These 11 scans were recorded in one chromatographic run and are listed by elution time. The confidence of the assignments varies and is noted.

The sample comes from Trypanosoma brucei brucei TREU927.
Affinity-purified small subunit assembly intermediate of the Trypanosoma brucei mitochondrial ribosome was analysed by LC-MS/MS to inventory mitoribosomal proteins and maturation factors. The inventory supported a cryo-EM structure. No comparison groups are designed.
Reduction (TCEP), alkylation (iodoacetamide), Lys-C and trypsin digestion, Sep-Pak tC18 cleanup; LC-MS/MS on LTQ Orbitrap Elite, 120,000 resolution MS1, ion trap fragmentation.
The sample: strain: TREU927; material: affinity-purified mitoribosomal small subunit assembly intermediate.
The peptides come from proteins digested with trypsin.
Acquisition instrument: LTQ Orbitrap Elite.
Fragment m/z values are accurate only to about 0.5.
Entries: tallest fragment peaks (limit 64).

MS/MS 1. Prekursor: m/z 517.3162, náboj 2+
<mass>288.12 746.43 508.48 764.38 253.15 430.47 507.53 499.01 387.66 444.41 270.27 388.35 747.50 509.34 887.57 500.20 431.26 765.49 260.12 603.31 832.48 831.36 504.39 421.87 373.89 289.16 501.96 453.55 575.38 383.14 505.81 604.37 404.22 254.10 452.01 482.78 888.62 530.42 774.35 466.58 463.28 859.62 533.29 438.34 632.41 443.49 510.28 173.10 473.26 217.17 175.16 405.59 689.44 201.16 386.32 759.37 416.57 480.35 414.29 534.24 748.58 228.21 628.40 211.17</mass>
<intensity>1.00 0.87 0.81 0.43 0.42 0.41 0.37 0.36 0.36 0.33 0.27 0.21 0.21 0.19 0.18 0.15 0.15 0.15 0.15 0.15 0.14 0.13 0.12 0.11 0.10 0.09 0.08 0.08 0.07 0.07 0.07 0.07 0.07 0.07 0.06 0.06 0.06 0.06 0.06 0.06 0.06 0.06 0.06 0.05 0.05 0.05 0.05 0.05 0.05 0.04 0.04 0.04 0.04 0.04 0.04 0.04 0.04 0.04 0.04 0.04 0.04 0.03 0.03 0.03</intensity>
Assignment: LRPHVGNLK
Certainty: 85%
Other possibilities: none
Modifications: none
Theoretical neutral mass: 1032.6192 Da
Peak labels: precursor-H2O^2+ = 508.48; y7 = 764.38; b2-NH3 = 253.15; b7^2+ = 387.66; b8^2+ = 444.41; b2 = 270.27; b8 = 887.57; y7 iso1 = 765.49; y2 = 260.12; b5 = 603.31; b4 = 504.39; a5 = 575.38; b5 iso1 = 604.37; b8 iso1 = 888.62; y5 = 530.42; b7 = 774.35; a6 = 632.41; y4-NH3 = 414.29

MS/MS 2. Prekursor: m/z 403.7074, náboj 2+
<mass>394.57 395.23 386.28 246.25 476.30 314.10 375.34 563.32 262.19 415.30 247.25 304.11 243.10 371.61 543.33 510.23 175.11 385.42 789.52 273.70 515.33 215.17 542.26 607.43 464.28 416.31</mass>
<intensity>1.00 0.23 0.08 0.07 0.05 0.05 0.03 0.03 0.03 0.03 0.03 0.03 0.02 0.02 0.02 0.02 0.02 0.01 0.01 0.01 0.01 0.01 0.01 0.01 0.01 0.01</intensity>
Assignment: QAMTLDK
Certainty: 80%
Other possibilities: none
Peak labels: precursor-H2O^2+ = 394.57; y4 = 476.30; b3-NH3 = 314.10; y3 = 375.34; y2 = 262.19; b4-NH3 = 415.30; y5^2+ = 304.11; b4-NH3 iso1 = 416.31

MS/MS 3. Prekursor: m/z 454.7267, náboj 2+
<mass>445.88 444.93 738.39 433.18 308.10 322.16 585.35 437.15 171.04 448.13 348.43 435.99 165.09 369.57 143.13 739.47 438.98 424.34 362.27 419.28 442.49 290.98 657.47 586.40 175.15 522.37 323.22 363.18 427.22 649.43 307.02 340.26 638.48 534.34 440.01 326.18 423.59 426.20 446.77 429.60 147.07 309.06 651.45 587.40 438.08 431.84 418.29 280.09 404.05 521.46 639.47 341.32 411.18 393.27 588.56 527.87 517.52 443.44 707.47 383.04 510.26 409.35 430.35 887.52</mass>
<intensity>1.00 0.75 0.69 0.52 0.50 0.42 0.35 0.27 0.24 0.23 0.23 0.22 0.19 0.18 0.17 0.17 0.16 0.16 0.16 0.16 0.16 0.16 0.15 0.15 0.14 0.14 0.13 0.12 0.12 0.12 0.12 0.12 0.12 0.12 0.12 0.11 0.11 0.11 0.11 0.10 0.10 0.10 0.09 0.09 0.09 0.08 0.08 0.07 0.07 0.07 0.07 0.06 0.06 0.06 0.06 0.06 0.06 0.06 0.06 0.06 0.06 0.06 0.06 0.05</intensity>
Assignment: AVSEEAFR
Certainty: 98%
Other possibilities: none
Modifications: none
Theoretical neutral mass: 907.4399 Da
Peak labels: precursor-H2O^2+ = 445.88; y6 = 738.39; y2 = 322.16; b2 = 171.04; a2 = 143.13; y6 iso1 = 739.47; y7^2+ = 419.28; y1 = 175.15; y4 = 522.37; y5^2+ = 326.18; y5 = 651.45; y3 = 393.27

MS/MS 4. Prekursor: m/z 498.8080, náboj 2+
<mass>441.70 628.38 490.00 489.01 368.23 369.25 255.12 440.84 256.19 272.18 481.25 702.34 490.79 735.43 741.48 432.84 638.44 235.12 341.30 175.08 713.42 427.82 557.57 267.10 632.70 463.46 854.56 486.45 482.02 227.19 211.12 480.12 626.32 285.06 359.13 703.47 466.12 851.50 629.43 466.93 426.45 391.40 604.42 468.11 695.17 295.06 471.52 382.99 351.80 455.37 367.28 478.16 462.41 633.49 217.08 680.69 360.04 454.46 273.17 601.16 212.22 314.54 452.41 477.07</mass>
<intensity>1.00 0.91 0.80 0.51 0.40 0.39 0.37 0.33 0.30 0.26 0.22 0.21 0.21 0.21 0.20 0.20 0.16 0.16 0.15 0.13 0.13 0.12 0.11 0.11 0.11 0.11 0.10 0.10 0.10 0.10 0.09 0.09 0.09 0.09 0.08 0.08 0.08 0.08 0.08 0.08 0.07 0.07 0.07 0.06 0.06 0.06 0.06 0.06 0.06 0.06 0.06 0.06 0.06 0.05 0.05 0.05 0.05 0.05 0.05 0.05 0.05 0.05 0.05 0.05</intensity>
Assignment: AALLPAIEAK
Certainty: 65%
Other possibilities: none
Peak labels: y6 = 628.38; precursor-H2O^2+ = 490.00; y7 = 741.48; a4 = 341.30; y8^2+ = 427.82; y9^2+ = 463.46; y8 = 854.56; y6 iso1 = 629.43

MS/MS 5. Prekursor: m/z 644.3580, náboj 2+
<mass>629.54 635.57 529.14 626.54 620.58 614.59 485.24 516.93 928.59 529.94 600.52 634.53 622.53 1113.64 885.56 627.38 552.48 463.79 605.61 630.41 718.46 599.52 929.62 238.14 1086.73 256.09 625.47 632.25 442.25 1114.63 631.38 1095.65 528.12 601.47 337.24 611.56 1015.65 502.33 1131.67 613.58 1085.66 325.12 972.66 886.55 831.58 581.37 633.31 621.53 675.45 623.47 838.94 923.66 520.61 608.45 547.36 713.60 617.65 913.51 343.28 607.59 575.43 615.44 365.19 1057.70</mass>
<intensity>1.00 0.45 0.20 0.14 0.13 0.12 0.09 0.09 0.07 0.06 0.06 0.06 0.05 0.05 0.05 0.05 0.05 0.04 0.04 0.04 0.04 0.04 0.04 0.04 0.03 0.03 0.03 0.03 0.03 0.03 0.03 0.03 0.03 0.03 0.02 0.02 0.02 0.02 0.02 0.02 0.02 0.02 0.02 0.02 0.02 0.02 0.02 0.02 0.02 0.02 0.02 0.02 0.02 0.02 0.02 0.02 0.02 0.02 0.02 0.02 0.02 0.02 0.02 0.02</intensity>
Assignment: RSGTMQKRPAR
Certainty: 60%
Other possibilities: none
Peak labels: precursor-H2O^2+ = 635.57; y8-H2O^2+ = 485.24; b8-NH3 = 928.59; b8-NH3 iso1 = 929.62; b10-H2O = 1095.65; y10 = 1131.67; y3-H2O = 325.12; y3 = 343.28

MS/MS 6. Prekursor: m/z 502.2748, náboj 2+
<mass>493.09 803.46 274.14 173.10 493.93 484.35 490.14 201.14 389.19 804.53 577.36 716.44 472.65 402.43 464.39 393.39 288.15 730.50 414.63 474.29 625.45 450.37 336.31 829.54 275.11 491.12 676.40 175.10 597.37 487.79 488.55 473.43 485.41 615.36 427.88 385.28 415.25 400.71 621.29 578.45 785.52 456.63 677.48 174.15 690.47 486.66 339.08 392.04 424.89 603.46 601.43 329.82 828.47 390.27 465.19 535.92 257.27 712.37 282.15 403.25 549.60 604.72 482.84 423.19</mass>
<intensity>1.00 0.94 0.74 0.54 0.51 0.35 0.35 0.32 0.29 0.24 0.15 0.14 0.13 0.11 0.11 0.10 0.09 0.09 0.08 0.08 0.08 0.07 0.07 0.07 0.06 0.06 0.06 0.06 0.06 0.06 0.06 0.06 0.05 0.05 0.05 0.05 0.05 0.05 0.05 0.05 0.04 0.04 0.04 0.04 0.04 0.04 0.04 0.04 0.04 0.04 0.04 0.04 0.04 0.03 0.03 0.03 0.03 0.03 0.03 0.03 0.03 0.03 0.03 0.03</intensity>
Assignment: SLSDVLDVR
Certainty: 85%
Other possibilities: none
Modifications: none
Theoretical neutral mass: 1002.5346 Da
Peak labels: precursor-H2O^2+ = 493.09; y7 = 803.46; y2 = 274.14; a2 = 173.10; b5-H2O or y4-H2O = 484.35; b2 = 201.14; y3 = 389.19; y7 iso1 = 804.53; y6 = 716.44; y7^2+ = 402.43; y7-H2O^2+ = 393.39; b3 = 288.15; b7 = 730.50; a5 = 474.29; b8 = 829.54; y1 = 175.10; b6-H2O = 597.37; b6 = 615.36; b4-H2O = 385.28; y7-H2O = 785.52; y5 = 601.43; y3 iso1 = 390.27; y2-NH3 = 257.27; b7-H2O = 712.37; b4 = 403.25

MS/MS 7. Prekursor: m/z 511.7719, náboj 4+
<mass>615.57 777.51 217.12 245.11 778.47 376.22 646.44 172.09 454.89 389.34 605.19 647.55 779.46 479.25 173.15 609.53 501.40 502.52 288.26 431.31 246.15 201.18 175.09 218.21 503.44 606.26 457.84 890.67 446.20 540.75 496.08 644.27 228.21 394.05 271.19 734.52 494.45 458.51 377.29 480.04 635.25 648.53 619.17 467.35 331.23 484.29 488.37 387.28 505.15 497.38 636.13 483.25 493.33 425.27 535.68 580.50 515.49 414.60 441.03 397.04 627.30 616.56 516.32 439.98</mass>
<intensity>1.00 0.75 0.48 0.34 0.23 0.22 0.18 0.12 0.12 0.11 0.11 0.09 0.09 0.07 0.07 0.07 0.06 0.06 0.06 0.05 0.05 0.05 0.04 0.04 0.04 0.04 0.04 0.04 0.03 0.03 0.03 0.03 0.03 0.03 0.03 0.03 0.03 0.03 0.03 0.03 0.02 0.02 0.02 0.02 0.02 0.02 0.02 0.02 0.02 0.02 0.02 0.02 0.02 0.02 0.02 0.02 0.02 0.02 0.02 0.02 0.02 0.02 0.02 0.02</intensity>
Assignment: no confident match

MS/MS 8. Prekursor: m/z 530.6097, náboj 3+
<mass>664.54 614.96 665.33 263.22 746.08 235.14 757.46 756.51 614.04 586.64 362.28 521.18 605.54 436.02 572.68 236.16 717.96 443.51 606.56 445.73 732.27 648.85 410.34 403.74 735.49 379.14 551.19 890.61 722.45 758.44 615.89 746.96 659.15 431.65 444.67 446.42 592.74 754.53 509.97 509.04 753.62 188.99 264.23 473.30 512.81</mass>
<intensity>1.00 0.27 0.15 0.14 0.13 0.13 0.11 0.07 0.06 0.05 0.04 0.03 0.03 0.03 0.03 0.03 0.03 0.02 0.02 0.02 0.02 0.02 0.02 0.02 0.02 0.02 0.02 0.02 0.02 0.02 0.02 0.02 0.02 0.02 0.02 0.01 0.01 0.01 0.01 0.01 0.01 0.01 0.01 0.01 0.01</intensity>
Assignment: VYVGAMNVPVEFHK
Certainty: 90%
Other possibilities: none
Modifications: none
Theoretical neutral mass: 1588.8072 Da
Peak labels: y12^2+ = 664.54; y11^2+ = 614.96; b2 = 263.22; y13^2+ = 746.08; a2 = 235.14; y6 = 756.51; y10^2+ = 586.64; b3 = 362.28; y12^3+ = 443.51

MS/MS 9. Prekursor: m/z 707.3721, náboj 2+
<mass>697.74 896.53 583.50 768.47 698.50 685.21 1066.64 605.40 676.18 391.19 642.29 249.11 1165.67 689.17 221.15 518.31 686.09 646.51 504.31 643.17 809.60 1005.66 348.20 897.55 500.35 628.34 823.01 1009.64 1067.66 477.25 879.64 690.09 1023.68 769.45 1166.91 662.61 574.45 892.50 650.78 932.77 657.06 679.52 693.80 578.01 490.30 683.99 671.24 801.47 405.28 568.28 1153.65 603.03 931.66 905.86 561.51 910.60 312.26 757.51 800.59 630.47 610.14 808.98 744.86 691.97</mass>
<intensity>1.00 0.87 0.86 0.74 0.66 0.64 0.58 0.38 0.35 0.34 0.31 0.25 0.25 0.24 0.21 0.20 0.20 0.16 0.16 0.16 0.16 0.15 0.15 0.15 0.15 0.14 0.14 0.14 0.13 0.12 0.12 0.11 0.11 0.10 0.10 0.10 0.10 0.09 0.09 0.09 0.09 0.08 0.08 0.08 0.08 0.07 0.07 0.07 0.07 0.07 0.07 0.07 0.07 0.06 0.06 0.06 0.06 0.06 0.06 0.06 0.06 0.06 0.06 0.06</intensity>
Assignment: none found

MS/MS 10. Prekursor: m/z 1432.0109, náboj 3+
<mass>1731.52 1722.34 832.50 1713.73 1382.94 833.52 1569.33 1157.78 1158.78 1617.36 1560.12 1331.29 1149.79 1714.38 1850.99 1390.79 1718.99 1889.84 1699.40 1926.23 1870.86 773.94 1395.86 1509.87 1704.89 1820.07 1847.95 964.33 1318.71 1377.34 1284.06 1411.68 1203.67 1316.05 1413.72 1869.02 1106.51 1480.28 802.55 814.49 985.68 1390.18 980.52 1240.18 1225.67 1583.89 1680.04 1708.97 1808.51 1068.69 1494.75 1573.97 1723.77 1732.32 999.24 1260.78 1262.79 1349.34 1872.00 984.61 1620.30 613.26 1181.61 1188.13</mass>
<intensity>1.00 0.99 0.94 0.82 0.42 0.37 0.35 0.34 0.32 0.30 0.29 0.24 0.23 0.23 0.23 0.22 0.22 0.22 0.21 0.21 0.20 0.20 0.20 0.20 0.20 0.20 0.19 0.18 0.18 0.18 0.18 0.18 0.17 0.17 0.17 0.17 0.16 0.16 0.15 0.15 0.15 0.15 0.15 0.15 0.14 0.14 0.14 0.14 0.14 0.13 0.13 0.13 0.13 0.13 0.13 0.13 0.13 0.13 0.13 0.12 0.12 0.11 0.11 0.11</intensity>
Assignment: unknown

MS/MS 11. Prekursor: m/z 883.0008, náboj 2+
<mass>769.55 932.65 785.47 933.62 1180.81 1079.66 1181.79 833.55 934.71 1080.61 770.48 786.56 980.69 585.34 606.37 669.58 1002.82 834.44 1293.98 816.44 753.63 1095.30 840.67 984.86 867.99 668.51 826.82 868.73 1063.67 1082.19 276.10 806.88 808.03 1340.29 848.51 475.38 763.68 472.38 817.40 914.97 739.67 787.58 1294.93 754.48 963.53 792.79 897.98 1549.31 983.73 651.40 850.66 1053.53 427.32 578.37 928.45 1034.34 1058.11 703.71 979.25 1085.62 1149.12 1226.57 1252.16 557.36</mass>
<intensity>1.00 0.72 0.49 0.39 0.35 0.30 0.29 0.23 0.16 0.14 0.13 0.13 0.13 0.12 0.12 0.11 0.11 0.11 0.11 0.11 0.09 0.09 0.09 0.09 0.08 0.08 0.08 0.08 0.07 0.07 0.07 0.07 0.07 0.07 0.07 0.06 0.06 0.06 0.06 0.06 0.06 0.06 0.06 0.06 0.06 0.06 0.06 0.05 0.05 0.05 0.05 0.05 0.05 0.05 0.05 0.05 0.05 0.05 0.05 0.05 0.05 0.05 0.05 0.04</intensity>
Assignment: INPFITFFPWLITR
Certainty: 90%
Other possibilities: none
Modifications: none
Theoretical neutral mass: 1763.9763 Da
Peak labels: y12^2+ = 769.55; y7 = 932.65; y6 = 785.47; y7 iso1 = 933.62; y9 = 1180.81; y8 = 1079.66; y9 iso1 = 1181.79; b7 = 833.55; y8 iso1 = 1080.61; y6 iso1 = 786.56; b8 = 980.69; b5 = 585.34; b6-NH3 = 669.58; b7 iso1 = 834.44; y10 = 1293.98; b7-NH3 = 816.44; b6-H2O = 668.51; y13^2+ = 826.82; y2 = 276.10; b4 = 472.38; b7-NH3 iso1 = 817.40; y10 iso1 = 1294.93; b8-NH3 = 963.53; a5 = 557.36